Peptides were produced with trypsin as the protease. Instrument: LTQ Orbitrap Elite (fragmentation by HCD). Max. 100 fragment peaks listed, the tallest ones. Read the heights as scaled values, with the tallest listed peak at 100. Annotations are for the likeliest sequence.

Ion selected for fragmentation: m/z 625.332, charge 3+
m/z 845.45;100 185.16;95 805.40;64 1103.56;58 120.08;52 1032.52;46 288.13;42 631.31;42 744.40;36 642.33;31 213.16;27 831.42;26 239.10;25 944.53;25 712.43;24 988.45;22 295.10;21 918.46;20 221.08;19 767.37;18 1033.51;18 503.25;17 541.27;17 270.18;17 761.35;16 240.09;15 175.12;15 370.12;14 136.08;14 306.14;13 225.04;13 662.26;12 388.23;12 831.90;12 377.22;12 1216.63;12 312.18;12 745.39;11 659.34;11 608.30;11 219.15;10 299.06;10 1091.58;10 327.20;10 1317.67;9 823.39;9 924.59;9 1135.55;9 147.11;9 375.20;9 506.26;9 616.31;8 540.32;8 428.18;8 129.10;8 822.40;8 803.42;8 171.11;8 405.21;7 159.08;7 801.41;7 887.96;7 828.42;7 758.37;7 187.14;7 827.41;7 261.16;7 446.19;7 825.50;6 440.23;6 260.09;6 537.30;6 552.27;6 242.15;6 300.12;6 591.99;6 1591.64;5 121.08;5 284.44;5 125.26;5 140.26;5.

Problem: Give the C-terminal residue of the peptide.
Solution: Residue: arginine (R).

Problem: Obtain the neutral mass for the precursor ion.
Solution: 1872.974 Da, where the mass equals 3 times (m/z − 1.00728).

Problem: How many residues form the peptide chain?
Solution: Peptide length = 17 residues.

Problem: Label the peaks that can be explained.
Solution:
- 175.12: y1
- 312.18: y2
- 440.23: y3
- 642.33: y5
- 805.40: y6
- 918.46: y7
- 1032.52: y8
- 1103.56: y9
- 552.27: y9++
- 1216.63: y10
- 1317.67: y11
- 659.34: y11++
- 767.37: y13++
- 831.42: y15++
- 887.96: y16++
- 213.16: b2
- 270.18: b3
- 758.37: y13-H2O++
- 822.40: y15-H2O++
- 185.16: a2
- 242.15: internal LGA
- 136.08: imm Y

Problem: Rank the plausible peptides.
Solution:
* VLGASETIANIYTTQHR, 0.99

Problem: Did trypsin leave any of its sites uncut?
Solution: None.